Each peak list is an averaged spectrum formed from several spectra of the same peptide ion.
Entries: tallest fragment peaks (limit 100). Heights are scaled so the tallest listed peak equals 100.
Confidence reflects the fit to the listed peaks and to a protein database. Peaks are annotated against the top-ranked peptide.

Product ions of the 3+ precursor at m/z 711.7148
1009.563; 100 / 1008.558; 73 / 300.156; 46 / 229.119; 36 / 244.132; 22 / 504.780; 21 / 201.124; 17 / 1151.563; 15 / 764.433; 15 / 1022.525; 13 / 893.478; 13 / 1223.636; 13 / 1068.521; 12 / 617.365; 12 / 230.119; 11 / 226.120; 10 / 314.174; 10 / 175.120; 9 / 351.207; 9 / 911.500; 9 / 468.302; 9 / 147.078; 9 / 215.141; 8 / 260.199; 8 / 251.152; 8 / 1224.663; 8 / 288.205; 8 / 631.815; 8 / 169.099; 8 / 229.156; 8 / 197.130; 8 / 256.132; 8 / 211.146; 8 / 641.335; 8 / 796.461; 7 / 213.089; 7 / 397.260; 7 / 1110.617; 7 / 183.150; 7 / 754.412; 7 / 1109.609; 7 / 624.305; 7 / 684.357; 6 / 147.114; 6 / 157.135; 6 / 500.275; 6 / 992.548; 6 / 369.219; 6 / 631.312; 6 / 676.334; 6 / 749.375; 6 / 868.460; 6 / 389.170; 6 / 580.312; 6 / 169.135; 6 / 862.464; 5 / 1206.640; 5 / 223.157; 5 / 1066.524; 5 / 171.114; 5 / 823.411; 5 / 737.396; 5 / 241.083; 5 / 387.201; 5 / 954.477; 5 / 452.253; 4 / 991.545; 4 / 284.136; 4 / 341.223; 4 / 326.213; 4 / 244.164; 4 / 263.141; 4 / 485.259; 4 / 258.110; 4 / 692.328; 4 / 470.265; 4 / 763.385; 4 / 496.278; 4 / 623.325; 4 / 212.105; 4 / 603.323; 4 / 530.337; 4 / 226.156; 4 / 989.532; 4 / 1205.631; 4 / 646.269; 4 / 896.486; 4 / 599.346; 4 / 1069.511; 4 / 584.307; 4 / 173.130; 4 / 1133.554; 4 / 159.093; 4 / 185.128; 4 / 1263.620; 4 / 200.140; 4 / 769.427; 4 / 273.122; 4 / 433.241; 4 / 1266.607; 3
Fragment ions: 147.114: y1 +K, 260.199: y2 +L, 397.260: y3 +H, 468.302: y4 +A, 796.461: y7 +SQI, 911.500: y8 +D, 1008.558: y9 +P, 504.780: y9^2, 1109.609: y10 +T, 1223.636: y11 +N, 754.412: y14^2 +NGI, 991.545: y9-NH3, 496.278: y9-NH3^2, 1206.640: y11-NH3, 603.323: y11-H2O^2, 896.486: y17-NH3^2, 893.478: b10-NH3, 1205.631: b13-NH3, 226.156: a3, 256.132: int PAS, 273.122: int TNG, 369.219: int PASL, 470.265: int PASLT, 584.307: int PASLTN, 1110.617: y10 13C
Match: GVPASLTNGINTPDSQIAHLK
Certainty: 99%
Mods: none
Chemical formula: C92H153N27O31

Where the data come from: Species: Escherichia coli. Precursors were fragmented using HCD.